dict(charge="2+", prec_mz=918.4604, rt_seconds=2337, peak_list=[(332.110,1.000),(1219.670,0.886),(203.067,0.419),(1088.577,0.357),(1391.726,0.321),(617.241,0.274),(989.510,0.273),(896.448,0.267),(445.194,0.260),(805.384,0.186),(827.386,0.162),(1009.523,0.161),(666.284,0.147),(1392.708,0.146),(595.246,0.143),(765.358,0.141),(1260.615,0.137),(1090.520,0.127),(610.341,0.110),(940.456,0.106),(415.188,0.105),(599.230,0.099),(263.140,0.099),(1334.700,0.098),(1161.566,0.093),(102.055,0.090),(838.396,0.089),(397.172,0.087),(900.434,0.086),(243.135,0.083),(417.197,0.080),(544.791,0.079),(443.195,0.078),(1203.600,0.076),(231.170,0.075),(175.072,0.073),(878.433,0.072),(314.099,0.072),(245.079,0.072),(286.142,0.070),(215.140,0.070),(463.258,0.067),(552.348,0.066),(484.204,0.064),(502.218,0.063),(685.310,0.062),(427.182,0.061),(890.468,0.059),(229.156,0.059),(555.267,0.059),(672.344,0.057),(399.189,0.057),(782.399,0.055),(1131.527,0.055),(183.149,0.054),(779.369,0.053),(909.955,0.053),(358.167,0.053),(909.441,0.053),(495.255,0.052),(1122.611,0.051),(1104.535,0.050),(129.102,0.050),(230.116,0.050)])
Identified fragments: y2 +VL 231.170, y5 +HIA 552.348, y7 +DD 782.399, y8 +N 896.448, y9 +I 1009.523, y10 +L 1122.611, y11 +P 1219.670, y11²⁺ 610.341, y12 +D 1334.700, y13 +G 1391.726, b2 +SD 203.067, b3 +E 332.110, b4 +L 445.194, b5 +G 502.218, b6 +D 617.241, b8 +PL 827.386, b9 +I 940.456, y8-H2O 878.433, b3-H2O 314.099, b4-H2O 427.182, b5-H2O 484.204, b6-H2O 599.230, a2 175.072, a4 417.197, prec-H2O²⁺ 909.441, prec-NH3²⁺ 909.955, internal EL-CO 215.140, internal EL 243.135, internal DE 245.079, internal LGD 286.142, imm(E) 102.055
Candidate: SDELGDPLINDDHIAVL, probability 0.99
Monoisotopic mass: 1834.8949 Da | Mass error: +6.2 ppm | Backbone bonds with an ion: 11 of 16 | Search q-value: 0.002 | Observed mass: 1834.906 Da | Residues the ladder does not order: S1-D2, H13-A15, V16-L17

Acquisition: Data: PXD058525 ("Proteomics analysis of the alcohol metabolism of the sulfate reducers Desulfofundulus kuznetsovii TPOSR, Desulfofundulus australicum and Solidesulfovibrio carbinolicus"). Sample details: organism: Desulfofundulus kuznetsovii; strain: TPOSR; material: cells; genotype: wild type; treatment: electron donor: lactate (control); dose: 20 mM; time: mid-exponential phase; setting: 55 °C. The enzyme used for digestion was trypsin. Fragment spectra were generated by HCD and measured on Orbitrap Exploris 480.